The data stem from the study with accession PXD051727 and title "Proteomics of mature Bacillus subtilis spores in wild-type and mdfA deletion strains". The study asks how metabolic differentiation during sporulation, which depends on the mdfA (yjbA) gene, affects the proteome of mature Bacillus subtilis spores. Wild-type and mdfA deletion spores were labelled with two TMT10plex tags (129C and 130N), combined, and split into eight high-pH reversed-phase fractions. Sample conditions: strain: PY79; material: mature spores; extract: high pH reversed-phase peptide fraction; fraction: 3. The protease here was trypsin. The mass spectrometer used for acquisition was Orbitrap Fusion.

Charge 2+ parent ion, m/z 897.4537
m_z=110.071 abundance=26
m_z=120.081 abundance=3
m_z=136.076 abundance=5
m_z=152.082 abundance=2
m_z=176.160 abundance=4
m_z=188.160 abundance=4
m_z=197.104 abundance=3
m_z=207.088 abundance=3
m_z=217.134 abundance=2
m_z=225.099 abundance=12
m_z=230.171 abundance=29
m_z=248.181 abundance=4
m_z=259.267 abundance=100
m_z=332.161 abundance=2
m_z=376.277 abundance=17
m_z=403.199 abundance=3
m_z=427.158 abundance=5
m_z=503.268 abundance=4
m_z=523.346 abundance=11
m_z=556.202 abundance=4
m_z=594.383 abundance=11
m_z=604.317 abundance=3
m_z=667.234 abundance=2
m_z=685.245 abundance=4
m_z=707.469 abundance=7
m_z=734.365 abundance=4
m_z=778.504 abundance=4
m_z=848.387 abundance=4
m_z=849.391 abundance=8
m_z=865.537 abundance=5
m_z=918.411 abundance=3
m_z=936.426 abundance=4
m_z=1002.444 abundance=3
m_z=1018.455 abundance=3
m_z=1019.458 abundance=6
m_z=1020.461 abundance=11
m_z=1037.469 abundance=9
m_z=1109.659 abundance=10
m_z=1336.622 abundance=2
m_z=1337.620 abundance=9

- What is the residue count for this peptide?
  The peptide is 14 residues long.

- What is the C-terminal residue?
  Residue: lysine (K).

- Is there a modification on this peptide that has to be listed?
  Yes, namely a TMT 6/10/11-plex tag on K14.

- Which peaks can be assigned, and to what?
  376.277 → y_1
523.346 → y_2
594.383 → y_3
707.469 → y_4
778.504 → y_5
865.537 → y_6
1109.659 → y_8
225.099 → b_2
427.158 → b_4
556.202 → b_5
685.245 → b_6
207.088 → b_2-H2O
667.234 → b_6-H2O
197.104 → a_2
332.161 → int(PFS)
403.199 → int(PFSA)
110.071 → H immonium
120.081 → F immonium
230.171 → cleaved tag

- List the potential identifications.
  HSSDEEPFSALAFK(tmt) (near certain, 99%)

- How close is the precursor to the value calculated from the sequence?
  theoretical_mz=897.4490; error=+5.2 ppm.

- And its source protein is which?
  Elongation factor G (fusA, P80868), residues 301 to 314.